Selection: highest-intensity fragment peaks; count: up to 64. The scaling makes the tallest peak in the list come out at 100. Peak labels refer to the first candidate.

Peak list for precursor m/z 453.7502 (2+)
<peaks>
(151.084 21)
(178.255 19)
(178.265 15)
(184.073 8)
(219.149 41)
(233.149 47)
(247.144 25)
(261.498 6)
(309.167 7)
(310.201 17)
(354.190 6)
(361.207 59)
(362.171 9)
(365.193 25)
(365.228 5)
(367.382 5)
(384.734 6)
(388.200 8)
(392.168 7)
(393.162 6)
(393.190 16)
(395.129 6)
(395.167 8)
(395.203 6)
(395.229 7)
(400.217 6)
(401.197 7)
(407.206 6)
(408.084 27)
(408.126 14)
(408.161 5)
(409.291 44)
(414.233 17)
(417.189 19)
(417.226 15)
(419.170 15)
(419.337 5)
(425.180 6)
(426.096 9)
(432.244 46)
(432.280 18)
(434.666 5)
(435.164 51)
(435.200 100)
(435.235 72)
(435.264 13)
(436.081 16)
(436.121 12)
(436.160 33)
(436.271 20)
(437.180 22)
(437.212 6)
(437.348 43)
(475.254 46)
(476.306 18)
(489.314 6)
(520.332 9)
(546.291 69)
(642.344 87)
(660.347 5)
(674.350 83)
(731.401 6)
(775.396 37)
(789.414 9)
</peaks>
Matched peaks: 219.15 a2, 233.15 y2, 247.14 b2, 361.21 y3, 362.17 b3, 414.23 y4-H2O, 432.24 y4, 475.25 b4, 546.29 b5, 642.34 y6-H2O, 674.35 b6, 775.40 b7, 789.41 y7-H2O
Best candidate: VFDLAQTL
Est. probability: 99%
Modifications: none
Calculated monoisotopic mass: 905.4858 Da
Precursor mass error: +0.0 ppm
From protein: Guanine nucleotide exchange factor VAV3 (VAV3, Q9UKW4)
Position in protein: 30-37
Stretches of unproven order: V1-F2

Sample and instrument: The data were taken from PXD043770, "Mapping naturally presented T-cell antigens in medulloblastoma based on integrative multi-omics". Sample from Homo sapiens. Sample details: material: brain tumor tissue; clinical group: medulloblastoma; extract: HLA class I immunoprecipitation (W6/32). No protease step here; the peptides were measured undigested. Data were collected with CID fragmentation on Orbitrap Fusion Lumos.